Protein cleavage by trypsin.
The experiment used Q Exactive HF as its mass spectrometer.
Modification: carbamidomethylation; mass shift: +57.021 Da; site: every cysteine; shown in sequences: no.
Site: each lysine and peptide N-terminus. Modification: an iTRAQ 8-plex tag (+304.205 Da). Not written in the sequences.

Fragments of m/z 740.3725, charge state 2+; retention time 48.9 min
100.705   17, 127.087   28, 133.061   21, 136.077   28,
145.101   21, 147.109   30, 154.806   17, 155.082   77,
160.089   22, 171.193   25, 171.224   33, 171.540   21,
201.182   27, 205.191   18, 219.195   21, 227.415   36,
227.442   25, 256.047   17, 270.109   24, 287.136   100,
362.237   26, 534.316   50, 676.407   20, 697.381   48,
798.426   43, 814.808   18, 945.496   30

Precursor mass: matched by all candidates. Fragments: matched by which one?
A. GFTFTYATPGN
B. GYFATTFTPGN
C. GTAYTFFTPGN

C.

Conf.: very strong
Assigned peaks:
mz,ion
287.136,y3
155.082,internal-PG
534.316,b3
697.381,b4
798.426,b5
945.496,b6
127.087,internal-PG-CO
136.077,imm. Y
362.237,b1
270.109,y3-NH3
133.061,y1